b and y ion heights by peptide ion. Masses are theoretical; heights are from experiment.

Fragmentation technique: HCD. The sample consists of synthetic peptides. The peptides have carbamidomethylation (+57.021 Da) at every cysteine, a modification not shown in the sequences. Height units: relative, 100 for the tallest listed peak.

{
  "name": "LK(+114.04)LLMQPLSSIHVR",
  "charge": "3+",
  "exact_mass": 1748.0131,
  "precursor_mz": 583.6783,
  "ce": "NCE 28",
  "peaks": [[1167.630, 2, "y10+"], [1051.633, 1, "b8+"], [1036.590, 4, "y9+"], [938.549, 1, "b7+"], [908.531, 100, "y8+"], [841.496, 54, "b6+"], [818.472, 5, "y13++"], [811.478, 19, "y7+"], [713.438, 42, "b5+"], [698.394, 97, "y6+"], [697.403, 14, "y12++"], [640.861, 5, "y11++"], [613.352, 1, "b10++"], [611.362, 22, "y5+"], [582.397, 25, "b4+"], [569.836, 2, "b9++"], [526.320, 2, "b8++"], [524.330, 7, "y4+"], [518.799, 2, "y9++"], [469.778, 10, "b7++"], [469.313, 9, "b3+"], [454.769, 59, "y8++"], [421.252, 18, "b6++"], [411.246, 15, "y3+"], [357.223, 8, "b5++"], [356.229, 12, "b2+"], [349.701, 7, "y6++"], [306.185, 3, "y5++"], [274.187, 4, "y2+"], [262.669, 1, "y4++"], [206.127, 3, "y3++"], [175.119, 4, "y1+"]]
}

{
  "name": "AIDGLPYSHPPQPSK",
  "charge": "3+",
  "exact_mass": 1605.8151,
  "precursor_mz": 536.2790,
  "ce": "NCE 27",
  "peaks": [[1137.569, 12, "y10+"], [1040.516, 3, "y9+"], [877.453, 4, "y8+"], [790.421, 4, "y7+"], [768.396, 2, "y14++"], [711.854, 97, "y13++"], [654.341, 27, "y12++"], [653.362, 24, "y6+"], [625.830, 5, "y11++"], [569.288, 100, "y10++"], [556.309, 2, "y5+"], [520.762, 2, "y9++"], [470.261, 2, "b5+"], [439.230, 2, "y8++"], [357.177, 11, "b4+"], [331.198, 11, "y3+"], [300.155, 5, "b3+"], [185.128, 19, "b2+"], [147.113, 2, "y1+"]]
}

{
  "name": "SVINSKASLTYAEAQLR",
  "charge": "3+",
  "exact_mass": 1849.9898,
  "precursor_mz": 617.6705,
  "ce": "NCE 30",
  "peaks": [[1222.643, 30, "y11+"], [1151.605, 25, "y10+"], [1064.573, 14, "y9+"], [1001.563, 8, "b10+"], [951.489, 39, "y8+"], [900.515, 5, "b9+"], [850.442, 71, "y7+"], [832.952, 20, "y15++"], [787.431, 7, "b8+"], [776.410, 24, "y14++"], [719.388, 13, "y13++"], [687.378, 100, "y6+"], [616.341, 82, "y5+"], [487.299, 47, "y4+"], [425.725, 6, "y7++"], [416.262, 14, "y3+"], [344.193, 4, "y6++"], [300.192, 10, "b3+"], [288.203, 9, "y2+"], [187.108, 52, "b2+"], [175.119, 19, "y1+"]]
}

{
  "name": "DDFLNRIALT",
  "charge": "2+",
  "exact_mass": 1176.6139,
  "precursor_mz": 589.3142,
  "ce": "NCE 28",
  "peaks": [[1058.563, 34, "b9+"], [947.567, 13, "y8+"], [945.479, 100, "b8+"], [874.442, 28, "b7+"], [800.499, 38, "y7+"], [761.358, 24, "b6+"], [687.415, 49, "y6+"], [573.372, 8, "y5+"], [529.785, 7, "b9++"], [491.214, 5, "b4+"], [474.287, 5, "y8++"], [473.243, 32, "b8++"], [437.725, 12, "b7++"], [417.271, 2, "y4+"], [400.753, 3, "y7++"], [381.182, 19, "b6++"], [378.130, 39, "b3+"], [344.211, 1, "y6++"], [304.187, 4, "y3+"], [233.150, 52, "y2+"], [231.061, 23, "b2+"], [120.066, 47, "y1+"]]
}

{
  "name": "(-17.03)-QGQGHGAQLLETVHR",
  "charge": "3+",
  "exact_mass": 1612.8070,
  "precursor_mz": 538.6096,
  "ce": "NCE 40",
  "peaks": [[973.485, 3, "b10+"], [867.505, 8, "y7+"], [860.401, 29, "b9+"], [754.421, 39, "y6+"], [747.317, 100, "b8+"], [641.337, 97, "y5+"], [619.258, 59, "b7+"], [548.221, 37, "b6+"], [512.294, 64, "y4+"], [491.200, 27, "b5+"], [430.704, 3, "b9++"], [411.246, 19, "y3+"], [377.714, 2, "y6++"], [374.162, 3, "b8++"], [354.141, 1, "b4+"], [321.172, 1, "y5++"], [312.178, 25, "y2+"], [310.133, 5, "b7++"], [297.119, 9, "b3+"], [274.614, 2, "b6++"], [256.651, 3, "y4++"], [206.127, 2, "y3++"], [175.119, 41, "y1+"], [169.061, 2, "b2+"], [156.593, 4, "y2++"]]
}

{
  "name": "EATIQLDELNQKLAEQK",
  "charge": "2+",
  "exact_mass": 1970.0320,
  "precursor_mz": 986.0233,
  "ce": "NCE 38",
  "peaks": [[1556.828, 4, "y13+"], [1428.769, 22, "y12+"], [1315.685, 24, "y11+"], [1200.658, 15, "y10+"], [1071.616, 16, "y9+"], [958.532, 31, "y8+"], [844.489, 11, "y7+"], [716.430, 39, "y6+"], [656.361, 3, "b6+"], [600.833, 3, "y10++"], [588.335, 38, "y5+"], [543.277, 4, "b5+"], [475.251, 41, "y4+"], [415.219, 14, "b4+"], [404.214, 11, "y3+"], [302.135, 100, "b3+"], [275.171, 23, "y2+"], [201.087, 59, "b2+"], [147.113, 14, "y1+"]]
}